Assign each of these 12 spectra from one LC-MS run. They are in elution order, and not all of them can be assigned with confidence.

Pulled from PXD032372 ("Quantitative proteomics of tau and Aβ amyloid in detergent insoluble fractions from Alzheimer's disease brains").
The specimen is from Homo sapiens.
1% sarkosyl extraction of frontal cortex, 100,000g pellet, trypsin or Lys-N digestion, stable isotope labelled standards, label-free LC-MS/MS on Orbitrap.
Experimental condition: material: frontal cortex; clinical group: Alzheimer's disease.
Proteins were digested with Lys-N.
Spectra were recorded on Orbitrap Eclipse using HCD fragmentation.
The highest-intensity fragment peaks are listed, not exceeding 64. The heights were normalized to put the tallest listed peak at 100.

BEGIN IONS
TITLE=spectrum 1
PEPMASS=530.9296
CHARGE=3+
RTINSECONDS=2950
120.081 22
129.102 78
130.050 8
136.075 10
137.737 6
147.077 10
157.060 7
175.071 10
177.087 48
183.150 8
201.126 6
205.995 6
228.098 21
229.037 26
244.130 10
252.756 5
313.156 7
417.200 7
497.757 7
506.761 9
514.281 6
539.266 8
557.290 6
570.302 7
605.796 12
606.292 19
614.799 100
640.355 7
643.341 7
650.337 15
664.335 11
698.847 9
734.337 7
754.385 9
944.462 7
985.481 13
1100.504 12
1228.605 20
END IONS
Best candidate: KDVRWPTETDVSSA (highly likely, 90%)
Calculated monoisotopic mass: 1589.7686 Da | Error: -1.0 ppm | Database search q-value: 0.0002 | From protein: Microtubule-associated protein 4 (MAP4, P27816) | Protein positions: 318-331 | Precursor neutral mass: 1589.767 Da
Annotated peaks: int. SS-CO = 147.077 | int. SS-H2O = 157.060 | int. SS = 175.071 | y2+ = 177.087 | b2+ = 244.130 | b8-H2O++ = 497.757 | b8++ = 506.761 | b9++ = 557.290 | b10-H2O++ = 605.796 | b10-NH3++ = 606.292 | b10++ = 614.799 | b11++ = 664.335 | b12-H2O++ = 698.847 | b10+ = 1228.605

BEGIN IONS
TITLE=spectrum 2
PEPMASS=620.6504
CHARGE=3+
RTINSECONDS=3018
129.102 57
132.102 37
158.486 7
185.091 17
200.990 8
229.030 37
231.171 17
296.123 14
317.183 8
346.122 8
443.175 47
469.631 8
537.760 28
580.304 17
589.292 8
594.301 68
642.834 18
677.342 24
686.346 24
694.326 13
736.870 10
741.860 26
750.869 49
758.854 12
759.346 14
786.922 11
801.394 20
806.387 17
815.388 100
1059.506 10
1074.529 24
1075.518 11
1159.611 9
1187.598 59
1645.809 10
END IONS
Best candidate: KSTSAQRDAELPSEEVL (almost certain, 99%)
Calculated monoisotopic mass: 1858.9272 Da | Error: +1.1 ppm | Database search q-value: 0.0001 | From protein: Reticulon-3 (RTN3, O95197) | Protein positions: 758-774 | Precursor neutral mass: 1858.929 Da
Annotated peaks: y1+ = 132.102 | int. PS = 185.091 | y2+ = 231.171 | b3+ = 317.183 | int. SEE = 346.122 | int. PSEE = 443.175 | b10++ = 537.760 | b11++ = 594.301 | b12++ = 642.834 | b13-H2O++ = 677.342 | b13++ = 686.346 | b14-H2O++ = 741.860 | b14++ = 750.869 | b15-H2O++ = 806.387 | b15++ = 815.388 | b10+ = 1074.529 | a11+ = 1159.611 | b11+ = 1187.598

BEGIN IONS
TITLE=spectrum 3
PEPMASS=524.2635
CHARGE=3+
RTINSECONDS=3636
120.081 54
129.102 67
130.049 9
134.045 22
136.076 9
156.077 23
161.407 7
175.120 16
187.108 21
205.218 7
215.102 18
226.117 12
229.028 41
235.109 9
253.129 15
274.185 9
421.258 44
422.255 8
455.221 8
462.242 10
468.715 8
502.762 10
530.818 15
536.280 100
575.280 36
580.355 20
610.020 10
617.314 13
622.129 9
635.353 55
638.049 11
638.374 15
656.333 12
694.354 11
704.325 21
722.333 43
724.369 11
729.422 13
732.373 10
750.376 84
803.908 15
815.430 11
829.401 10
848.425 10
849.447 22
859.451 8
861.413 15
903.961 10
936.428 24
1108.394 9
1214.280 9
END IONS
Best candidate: KEYATEVDVDFVR (almost certain, 99%)
Calculated monoisotopic mass: 1569.7675 Da | Error: +0.8 ppm | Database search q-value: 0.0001 | Precursor neutral mass: 1569.769 Da
Annotated peaks: imm. F = 120.081 | imm. Y = 136.076 | y1+ = 175.120 | int. VD-CO = 187.108 | int. VD = 215.102 | int. YA = 235.109 | y2+ = 274.185 | y3+ = 421.258 | b8++ = 468.715 | y4+ = 536.280 | b5-H2O+ = 575.280 | y5+ = 635.353 | b6-H2O+ = 704.325 | b6+ = 722.333 | y6-H2O+ = 732.373 | y6+ = 750.376 | y7+ = 849.447 | b8+ = 936.428

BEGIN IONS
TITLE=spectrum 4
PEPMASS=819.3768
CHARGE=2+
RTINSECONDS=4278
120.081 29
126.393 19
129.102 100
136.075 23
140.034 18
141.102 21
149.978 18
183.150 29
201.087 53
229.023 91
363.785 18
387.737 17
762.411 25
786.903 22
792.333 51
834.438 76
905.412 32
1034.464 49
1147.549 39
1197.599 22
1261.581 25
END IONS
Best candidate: KM(+15.99)SGGWELELNGTEA (highly likely, 90%)
Calculated monoisotopic mass: 1636.7403 Da | Error: -0.8 ppm | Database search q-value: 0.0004 | From protein: Complement component 1 Q subcomponent-binding protein, mitochondrial (C1QBP, Q07021) | Protein positions: 104-118 | Precursor neutral mass: 1636.739 Da
Annotated peaks: y2-H2O+ = 201.087 | b7+ = 792.333 | b8+ = 905.412 | b9+ = 1034.464 | b10+ = 1147.549 | b11+ = 1261.581

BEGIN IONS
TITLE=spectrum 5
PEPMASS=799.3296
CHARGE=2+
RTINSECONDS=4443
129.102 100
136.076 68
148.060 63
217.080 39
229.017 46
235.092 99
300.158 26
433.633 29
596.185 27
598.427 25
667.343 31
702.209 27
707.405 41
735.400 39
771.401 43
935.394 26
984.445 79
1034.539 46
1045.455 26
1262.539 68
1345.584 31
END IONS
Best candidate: KYDLFSDDYDTSE (highly likely, 90%)
Calculated monoisotopic mass: 1596.6468 Da | Error: -1.3 ppm | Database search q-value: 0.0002 | From protein: Synaptojanin-1 (SYNJ1, O43426) | Protein positions: 785-797 | Precursor neutral mass: 1596.645 Da
Annotated peaks: imm. Y = 136.076 | y1+ = 148.060 | y2-H2O+ = 217.080 | y2+ = 235.092 | b5+ = 667.343 | b8+ = 984.445 | b10+ = 1262.539

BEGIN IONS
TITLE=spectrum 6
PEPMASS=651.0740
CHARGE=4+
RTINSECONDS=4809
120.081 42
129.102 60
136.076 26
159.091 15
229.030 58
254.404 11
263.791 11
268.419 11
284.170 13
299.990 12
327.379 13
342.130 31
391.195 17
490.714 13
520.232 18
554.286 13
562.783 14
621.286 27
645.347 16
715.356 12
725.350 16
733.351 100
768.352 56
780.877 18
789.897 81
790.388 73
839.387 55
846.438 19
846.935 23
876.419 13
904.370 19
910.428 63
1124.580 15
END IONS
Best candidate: KNVKHIDDSSPEDLIAAFTETRD (highly likely, 90%)
Calculated monoisotopic mass: 2600.2718 Da | Error: -1.9 ppm | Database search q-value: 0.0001 | From protein: Reticulon-3 (RTN3, O95197) | Protein positions: 641-663 | Precursor neutral mass: 2600.267 Da
Annotated peaks: imm. F = 120.081 | int. PED = 342.130 | y3+ = 391.195 | y4+ = 520.232 | b10++ = 562.783 | y5+ = 621.286 | b13++ = 733.351 | y6+ = 768.352 | b14-H2O++ = 780.877 | b14++ = 789.897 | y7+ = 839.387 | b15++ = 846.438 | b15++ isotope = 846.935 | y8+ = 910.428 | b10+ = 1124.580

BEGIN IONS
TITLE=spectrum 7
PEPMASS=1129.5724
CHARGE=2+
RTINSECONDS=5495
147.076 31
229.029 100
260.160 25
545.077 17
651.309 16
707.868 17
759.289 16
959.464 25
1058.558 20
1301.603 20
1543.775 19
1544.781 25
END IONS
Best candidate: KEAALTSEEVGADLEQVEVLQ (highly likely, 90%)
Calculated monoisotopic mass: 2257.1325 Da | Error: -1.0 ppm | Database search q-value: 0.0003 | From protein: Spectrin alpha chain, non-erythrocytic 1 (SPTAN1, Q13813) | Protein positions: 1110-1130 | Precursor neutral mass: 2257.130 Da
Annotated peaks: y1+ = 147.076 | y2+ = 260.160 | b13++ = 651.309 | b14++ = 707.868 | b9+ = 959.464 | b13+ = 1301.603 | b15+ = 1543.775 | b15+ isotope = 1544.781

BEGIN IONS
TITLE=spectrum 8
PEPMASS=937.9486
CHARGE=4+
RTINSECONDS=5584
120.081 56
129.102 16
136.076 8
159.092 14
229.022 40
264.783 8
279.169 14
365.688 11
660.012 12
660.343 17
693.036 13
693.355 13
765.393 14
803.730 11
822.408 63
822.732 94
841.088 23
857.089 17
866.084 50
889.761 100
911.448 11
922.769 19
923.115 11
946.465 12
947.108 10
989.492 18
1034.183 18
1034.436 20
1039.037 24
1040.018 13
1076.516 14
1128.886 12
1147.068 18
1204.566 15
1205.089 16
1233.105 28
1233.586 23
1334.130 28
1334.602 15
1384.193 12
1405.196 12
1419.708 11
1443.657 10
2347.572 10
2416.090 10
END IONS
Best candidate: KADRAGVLAGHDNRVSC(+57.02)LGVTDDGMAVATGSWDSFL (highly likely, 90%)
Calculated monoisotopic mass: 3747.7733 Da | Error: -2.1 ppm | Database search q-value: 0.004 | From protein: Guanine nucleotide-binding protein G(I)/G(S)/G(T) subunit beta-1 (GNB1, P62873) | Protein positions: 301-336 | Precursor neutral mass: 3747.765 Da
Annotated peaks: imm. F = 120.081 | imm. W = 159.092 | y2+ = 279.169 | b19+++ = 660.012 | b19+++ isotope = 660.343 | b20+++ = 693.036 | b24+++ = 822.408 | b25+++ = 866.084 | b26+++ = 889.761 | b27+++ = 922.769 | b28+++ = 946.465 | b19++ = 989.492 | b20++ = 1039.037 | b22++ = 1147.068 | b24++ = 1233.105 | b26++ = 1334.130

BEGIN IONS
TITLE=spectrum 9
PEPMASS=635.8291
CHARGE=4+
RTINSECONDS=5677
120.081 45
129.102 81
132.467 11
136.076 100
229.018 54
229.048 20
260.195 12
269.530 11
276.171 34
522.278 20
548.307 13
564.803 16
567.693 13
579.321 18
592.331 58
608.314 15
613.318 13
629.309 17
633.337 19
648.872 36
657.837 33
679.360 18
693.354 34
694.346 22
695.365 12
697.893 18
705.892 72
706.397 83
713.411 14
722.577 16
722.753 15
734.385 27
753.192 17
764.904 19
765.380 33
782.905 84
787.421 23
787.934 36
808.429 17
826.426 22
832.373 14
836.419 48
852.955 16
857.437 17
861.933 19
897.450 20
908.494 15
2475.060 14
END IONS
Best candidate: KFPNRLNLEAINYMAADGDFKI (highly likely, 90%)
Calculated monoisotopic mass: 2539.2893 Da | Error: -0.8 ppm | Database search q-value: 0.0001 | From protein: Galectin-1 (LGALS1, P09382) | Protein positions: 108-129 | Precursor neutral mass: 2539.287 Da
Annotated peaks: imm. F = 120.081 | imm. Y = 136.076 | y2+ = 260.195 | b2+ = 276.171 | b9-NH3++ = 548.307 | y5+ = 579.321 | b10++ = 592.331 | b11++ = 648.872 | y6+ = 694.346 | b12++ = 705.892 | b12++ isotope = 706.397 | y7+ = 765.380 | b13++ = 787.421 | y8+ = 836.419 | b14++ = 852.955

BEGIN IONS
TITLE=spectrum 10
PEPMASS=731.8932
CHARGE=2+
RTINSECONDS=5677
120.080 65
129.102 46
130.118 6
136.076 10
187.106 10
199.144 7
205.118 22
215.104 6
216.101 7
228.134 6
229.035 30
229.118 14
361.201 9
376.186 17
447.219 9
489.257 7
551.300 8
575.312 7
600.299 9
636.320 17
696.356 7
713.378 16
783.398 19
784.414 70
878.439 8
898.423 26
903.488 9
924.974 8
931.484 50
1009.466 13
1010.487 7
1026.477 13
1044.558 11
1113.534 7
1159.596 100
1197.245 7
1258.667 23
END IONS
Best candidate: KEVQDLAFLDVVS (almost certain, 99%)
Calculated monoisotopic mass: 1461.7715 Da | Error: +0.2 ppm | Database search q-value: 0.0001 | From protein: Rap1 GTPase-GDP dissociation stimulator 1 (RAP1GDS1, P52306) | Protein positions: 570-582 | Precursor neutral mass: 1461.772 Da
Annotated peaks: imm. F = 120.080 | y2-H2O+ = 187.106 | int. VV = 199.144 | y2+ = 205.118 | int. DV = 215.104 | int. VQ = 228.134 | int. EV = 229.118 | int. FLD = 376.186 | int. DLAF = 447.219 | b5+ = 600.299 | b6-NH3+ = 696.356 | b6+ = 713.378 | b7+ = 784.414 | a8+ = 903.488 | b8+ = 931.484 | b9+ = 1044.558 | b10+ = 1159.596 | b11+ = 1258.667
Likely interfering peptide: KFFQPTEMASQDFFQRW (3+), giving y3+ = 489.257 | b4+ = 551.300 | y4+ = 636.320 | b7+ = 878.439 | y6+ = 898.423 | y7+ = 1026.477

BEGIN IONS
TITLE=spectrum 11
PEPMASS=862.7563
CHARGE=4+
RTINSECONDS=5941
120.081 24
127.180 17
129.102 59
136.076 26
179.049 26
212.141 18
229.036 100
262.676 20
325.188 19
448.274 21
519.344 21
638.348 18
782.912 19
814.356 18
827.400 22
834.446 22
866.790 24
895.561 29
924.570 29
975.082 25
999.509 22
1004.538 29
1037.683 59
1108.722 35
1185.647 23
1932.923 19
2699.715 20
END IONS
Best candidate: KKPEIAQVIASYTATGPEQLTLAPGQLILIRK (about even, 60%); else something else (about even, 40%)
Precursor neutral mass: 3446.996 Da
Annotated peaks: b2++ = 129.102 | imm. Y = 136.076 | y9++ = 519.344 | int. PEIAQV = 638.348 | y9+ = 1037.683 | y10+ = 1108.722

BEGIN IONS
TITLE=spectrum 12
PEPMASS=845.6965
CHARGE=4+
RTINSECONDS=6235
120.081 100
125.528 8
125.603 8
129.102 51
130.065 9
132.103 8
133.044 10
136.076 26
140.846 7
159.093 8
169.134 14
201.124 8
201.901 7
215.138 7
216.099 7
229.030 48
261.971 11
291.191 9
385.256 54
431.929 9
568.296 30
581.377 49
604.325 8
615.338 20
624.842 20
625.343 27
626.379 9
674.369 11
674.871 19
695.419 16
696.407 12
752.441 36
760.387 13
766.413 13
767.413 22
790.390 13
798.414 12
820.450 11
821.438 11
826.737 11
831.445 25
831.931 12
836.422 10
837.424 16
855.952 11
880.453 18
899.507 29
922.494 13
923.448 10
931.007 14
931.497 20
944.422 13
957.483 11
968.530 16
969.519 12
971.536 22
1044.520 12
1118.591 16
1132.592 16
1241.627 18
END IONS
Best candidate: KARFPAETYALVGQQVTLEC(+57.02)FAFGNPVPRI (highly likely, 90%)
Calculated monoisotopic mass: 3378.7547 Da | Error: +0.6 ppm | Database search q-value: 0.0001 | From protein: Contactin-2 (CNTN2, Q02246) | Protein positions: 242-271 | Precursor neutral mass: 3378.757 Da
Annotated peaks: imm. F = 120.081 | y1+ = 132.103 | imm. C(cam) = 133.044 | imm. Y = 136.076 | y5++ = 291.191 | y3+ = 385.256 | b10++ = 568.296 | y5+ = 581.377 | b11++ = 624.842 | b11++ isotope = 625.343 | b12++ = 674.369 | y6+ = 695.419 | y7+ = 752.441 | y13++ = 760.387 | y8+ = 899.507 | b17-NH3++ = 922.494 | b17++ = 931.007